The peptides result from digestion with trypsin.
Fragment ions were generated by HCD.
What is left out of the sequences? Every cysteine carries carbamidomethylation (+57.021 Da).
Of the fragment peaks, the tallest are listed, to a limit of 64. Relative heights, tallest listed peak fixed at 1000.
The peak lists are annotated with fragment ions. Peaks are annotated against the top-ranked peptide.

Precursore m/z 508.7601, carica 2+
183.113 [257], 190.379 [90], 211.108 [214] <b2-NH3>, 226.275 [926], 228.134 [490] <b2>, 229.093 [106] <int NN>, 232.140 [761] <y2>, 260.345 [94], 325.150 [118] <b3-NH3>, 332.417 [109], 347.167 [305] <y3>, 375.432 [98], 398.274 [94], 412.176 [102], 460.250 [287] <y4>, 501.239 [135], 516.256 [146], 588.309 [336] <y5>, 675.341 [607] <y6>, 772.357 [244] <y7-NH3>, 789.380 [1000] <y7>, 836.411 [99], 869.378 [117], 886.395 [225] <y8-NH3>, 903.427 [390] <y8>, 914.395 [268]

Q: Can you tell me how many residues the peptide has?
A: Residues: 9.

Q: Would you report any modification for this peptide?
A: No.

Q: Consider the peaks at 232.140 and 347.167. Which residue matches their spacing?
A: The spacing comes out at 115.027. That corresponds to aspartate (D), residue mass 115.027.

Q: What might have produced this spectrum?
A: LNNSQIDGR
ID confidence: confident

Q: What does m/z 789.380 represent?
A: Peak at m/z 789.380, assigned y7: the last 7 residues (NSQIDGR), charge 1+.

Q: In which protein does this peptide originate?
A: Putative nucleic acid binding protein (Nab1, Q8GV23, Chlamydomonas reinhardtii), residues 229 to 237.

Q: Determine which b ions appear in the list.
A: b2.

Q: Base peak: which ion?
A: The peak at m/z 789.380 is the ion y7, which here means the last 7 residues (NSQIDGR), charge 1+.